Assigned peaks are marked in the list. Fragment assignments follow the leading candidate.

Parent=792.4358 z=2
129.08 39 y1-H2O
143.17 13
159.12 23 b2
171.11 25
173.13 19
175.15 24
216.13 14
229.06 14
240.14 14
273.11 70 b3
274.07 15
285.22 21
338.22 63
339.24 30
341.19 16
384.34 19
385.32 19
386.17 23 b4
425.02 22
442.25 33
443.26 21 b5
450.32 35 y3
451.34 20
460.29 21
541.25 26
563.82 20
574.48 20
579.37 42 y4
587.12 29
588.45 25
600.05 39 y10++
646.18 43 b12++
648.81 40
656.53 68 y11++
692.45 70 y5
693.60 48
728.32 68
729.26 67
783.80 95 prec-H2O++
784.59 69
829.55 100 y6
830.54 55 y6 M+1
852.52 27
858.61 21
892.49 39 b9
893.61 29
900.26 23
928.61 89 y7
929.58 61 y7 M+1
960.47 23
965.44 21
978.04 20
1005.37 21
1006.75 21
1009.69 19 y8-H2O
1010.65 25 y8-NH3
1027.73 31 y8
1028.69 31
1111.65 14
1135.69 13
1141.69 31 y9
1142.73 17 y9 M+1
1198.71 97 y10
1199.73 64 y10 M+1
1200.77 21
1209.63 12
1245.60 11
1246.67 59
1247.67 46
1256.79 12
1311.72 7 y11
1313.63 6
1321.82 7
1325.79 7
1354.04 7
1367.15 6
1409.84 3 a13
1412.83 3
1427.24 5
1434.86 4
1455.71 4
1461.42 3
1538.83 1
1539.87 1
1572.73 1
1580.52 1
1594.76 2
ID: TGNLGNVVHIERFK
Confidence in the match: high, 99%
Mods: none
Chemical formula: C70H114N22O20
Calculated monoisotopic mass: 1582.8580 Da
Error: -0.6 ppm
Cleavages seen: 11 of 13
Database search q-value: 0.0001
From protein: Ribosomal protein eL22-like (RPL22L1, Q6P5R6)

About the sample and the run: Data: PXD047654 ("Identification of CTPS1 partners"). Sample origin: Homo sapiens. The study asks which proteins associate with the CTP synthetase CTPS1. GFP-tagged CTPS1 or GFP alone was stably expressed in CTPS1-knockout HEK293T cells and pulled down with anti-GFP beads for interactor identification by LC-MS/MS, with four independent samples per bait. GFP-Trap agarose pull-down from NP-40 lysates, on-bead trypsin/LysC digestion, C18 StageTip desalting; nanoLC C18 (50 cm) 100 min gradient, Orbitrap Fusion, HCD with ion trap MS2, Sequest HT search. Sample conditions: strain: HEK293T; material: cells; extract: GFP-Trap immunoprecipitate, on-bead tryptic digest. Proteins were digested with trypsin. Instrument: Orbitrap Fusion, HCD. The fragment scans are low resolution (about ±0.5 m/z).